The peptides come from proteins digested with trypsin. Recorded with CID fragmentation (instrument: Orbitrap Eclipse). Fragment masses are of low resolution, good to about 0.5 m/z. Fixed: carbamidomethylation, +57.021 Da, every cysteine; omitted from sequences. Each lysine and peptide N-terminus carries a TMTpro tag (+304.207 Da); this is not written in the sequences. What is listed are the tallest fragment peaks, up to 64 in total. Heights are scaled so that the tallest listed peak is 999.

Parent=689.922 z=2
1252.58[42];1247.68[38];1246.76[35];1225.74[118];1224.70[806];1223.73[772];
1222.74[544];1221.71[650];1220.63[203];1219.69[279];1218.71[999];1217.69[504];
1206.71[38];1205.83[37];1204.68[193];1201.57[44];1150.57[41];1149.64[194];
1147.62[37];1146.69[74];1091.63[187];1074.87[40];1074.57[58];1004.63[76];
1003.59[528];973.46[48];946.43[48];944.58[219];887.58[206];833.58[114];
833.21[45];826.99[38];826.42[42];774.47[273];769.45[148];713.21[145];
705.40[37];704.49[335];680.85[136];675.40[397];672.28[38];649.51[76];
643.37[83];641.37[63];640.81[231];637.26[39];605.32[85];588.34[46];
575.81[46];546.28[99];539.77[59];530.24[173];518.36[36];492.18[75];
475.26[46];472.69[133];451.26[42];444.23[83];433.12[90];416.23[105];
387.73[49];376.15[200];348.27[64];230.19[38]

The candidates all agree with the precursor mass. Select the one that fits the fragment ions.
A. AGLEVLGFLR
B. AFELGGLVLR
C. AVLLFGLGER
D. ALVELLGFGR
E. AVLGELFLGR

Pick A, AGLEVLGFLR. How many b and y ions match? 15 for A, 5 for B, 5 for C, 5 for D and 10 for E.

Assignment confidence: confident, 99%
Fragment matches: a1 = 348.27 | b1 = 376.15 | b2-NH3 = 416.23 | y4-NH3 = 475.26 | y4 = 492.18 | a3 = 518.36 | b3 = 546.28 | y5-NH3 = 588.34 | y5 = 605.32 | b4 = 675.40 | parent-H2O++ = 680.85 | y6 = 704.49 | y6 isotope = 705.40 | b5 = 774.47 | y7 = 833.58 | b6 = 887.58 | b7 = 944.58 | y8 = 946.43 | y9 = 1003.59 | y9 isotope = 1004.63 | b8-NH3 = 1074.57 | b8 = 1091.63 | b9 = 1204.68 | b9 isotope = 1205.83